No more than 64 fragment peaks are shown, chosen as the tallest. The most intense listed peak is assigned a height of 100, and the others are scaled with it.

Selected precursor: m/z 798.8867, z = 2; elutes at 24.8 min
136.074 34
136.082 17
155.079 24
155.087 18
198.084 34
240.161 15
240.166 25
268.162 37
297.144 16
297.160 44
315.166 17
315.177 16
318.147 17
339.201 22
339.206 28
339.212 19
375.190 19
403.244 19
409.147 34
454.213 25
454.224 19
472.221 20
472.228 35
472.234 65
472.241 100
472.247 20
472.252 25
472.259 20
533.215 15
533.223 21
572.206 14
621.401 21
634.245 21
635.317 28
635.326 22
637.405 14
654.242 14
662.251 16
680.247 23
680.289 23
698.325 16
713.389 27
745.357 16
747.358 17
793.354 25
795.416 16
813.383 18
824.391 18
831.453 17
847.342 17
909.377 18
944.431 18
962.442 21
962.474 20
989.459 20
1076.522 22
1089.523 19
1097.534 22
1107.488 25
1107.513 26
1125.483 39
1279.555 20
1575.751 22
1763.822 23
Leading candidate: NTVLSGGTTMYPGIAD (90%)
Elemental formula: C68H109N17O25S | Monoisotopic mass: 1595.7501 Da | Precursor mass error: +5.5 ppm | Explained intensity: 37% | Observed mass: 1595.759 Da | Stretches of unproven order: N1-V3, L4-T9, I14-D16
Peaks accounted for: 375.19 (y4), 472.24 (y5), 635.32 (y6), 315.17 (b3), 831.45 (b9), 962.47 (b10), 1125.48 (b11), 1279.56 (b13), 454.22 (y5-H2O), 198.08 (b2-H2O), 297.16 (b3-H2O), 813.38 (b9-H2O), 944.43 (b10-H2O), 1107.51 (b11-H2O), 1097.53 (a11), 268.16 (int PGI), 318.15 (int YPG), 339.21 (int PGIA), 136.07 (Imm-Y)

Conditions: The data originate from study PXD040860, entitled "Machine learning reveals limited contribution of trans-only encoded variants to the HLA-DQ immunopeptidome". The origin of the sample is Homo sapiens. The sample: run type: fraction series; strain: IHW09013; material: HLA-homozygous B lymphoblastoid cells; medium: RPMI with 15% fetal bovine serum and sodium pyruvate; extract: HLA-DQ-bound peptides (SPVL3 antibody affinity eluate); fraction: RP-HPLC fraction 22. The peptides were analyzed without enzymatic digestion. The mass spectrometer was TripleTOF 5600.